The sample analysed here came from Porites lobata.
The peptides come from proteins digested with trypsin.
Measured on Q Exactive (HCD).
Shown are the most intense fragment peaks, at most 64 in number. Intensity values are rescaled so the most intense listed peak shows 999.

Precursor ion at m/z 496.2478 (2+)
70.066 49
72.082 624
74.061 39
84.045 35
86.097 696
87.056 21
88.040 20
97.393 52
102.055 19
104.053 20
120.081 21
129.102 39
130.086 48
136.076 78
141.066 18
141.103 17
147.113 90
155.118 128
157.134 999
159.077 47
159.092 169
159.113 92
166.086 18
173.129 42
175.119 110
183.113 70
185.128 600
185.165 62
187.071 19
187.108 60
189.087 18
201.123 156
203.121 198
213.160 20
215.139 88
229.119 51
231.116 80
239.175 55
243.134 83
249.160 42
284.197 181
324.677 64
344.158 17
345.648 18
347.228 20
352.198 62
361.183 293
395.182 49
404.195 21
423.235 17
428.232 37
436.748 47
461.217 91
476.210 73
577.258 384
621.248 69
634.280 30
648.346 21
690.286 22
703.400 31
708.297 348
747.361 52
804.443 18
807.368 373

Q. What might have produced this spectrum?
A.
1. AIVMTDGER | firm, 99%

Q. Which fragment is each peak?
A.
ion	m/z
immonium V	72.082
immonium T	74.061
immonium E-H2O	84.045
immonium L/I	86.097
immonium D	88.040
immonium E	102.055
immonium M	104.053
a2	157.134
internal GE-CO	159.077
y1	175.119
b2	185.128
internal IV-CO	185.165
internal GE	187.071
internal VM-CO	203.121
internal IV	213.160
internal VM	231.116
b3	284.197
y3-NH3	344.158
y6-H2O^2	345.648
y3	361.183
y7-H2O^2	395.182
y4	476.210
y5	577.258
y6-H2O	690.286
y6	708.297
y7	807.368